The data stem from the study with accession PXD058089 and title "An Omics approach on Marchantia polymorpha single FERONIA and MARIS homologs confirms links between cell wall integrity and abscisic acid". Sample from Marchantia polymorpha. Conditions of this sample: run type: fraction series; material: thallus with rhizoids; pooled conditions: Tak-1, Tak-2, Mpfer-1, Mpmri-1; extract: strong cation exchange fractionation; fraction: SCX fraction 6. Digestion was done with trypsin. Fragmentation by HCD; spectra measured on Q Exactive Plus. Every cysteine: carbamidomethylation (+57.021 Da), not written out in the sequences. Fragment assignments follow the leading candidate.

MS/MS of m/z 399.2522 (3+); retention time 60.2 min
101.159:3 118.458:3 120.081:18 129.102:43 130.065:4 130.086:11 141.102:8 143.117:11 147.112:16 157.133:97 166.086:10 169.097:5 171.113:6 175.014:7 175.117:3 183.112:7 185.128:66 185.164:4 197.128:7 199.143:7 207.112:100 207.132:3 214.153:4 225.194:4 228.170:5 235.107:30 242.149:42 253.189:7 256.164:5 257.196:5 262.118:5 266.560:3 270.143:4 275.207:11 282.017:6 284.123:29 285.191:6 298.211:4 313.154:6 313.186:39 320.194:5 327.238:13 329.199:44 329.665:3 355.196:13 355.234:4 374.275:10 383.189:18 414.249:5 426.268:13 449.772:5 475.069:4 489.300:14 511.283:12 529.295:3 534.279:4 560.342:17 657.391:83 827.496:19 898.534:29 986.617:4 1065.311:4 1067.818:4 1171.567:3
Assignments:
147.112: y1+ +K
275.207: y2+ +K
374.275: y3+ +V
489.300: y4+ +D
560.342: y5+ +A
657.391: y6+ +P
329.199: y6++
827.496: y8+ +GL
414.249: y8++
898.534: y9+ +A
449.772: y9++
185.128: b2+ +IA
298.211: b3+ +I
426.268: b5+ +AG
129.102: y1-H2O+
130.086: y1-NH3+
257.196: y2-H2O+
320.194: y6-H2O++
157.133: a2+
141.102: int(PA-CO)
143.117: int(GL-CO)
169.097: int(PA)
171.113: int(GL)
228.170: int(VK)
242.149: int(IAG)
256.164: int(AIA)
284.123: int(PAD)
313.186: int(AIAG)
355.234: int(IAGL)
383.189: int(PADV)
511.283: int(PADVK)
Assignment: IAIAGLPADVKK
ID confidence: 99%
Other possibilities: n/a
Modifications: none | Formula: C55H98N14O15 | Share of listed intensity explained: 69% | Bond coverage: 10 of 11 | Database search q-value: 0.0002 | Observed mass: 1194.735 Da | Residues the ladder does not order: I1-A2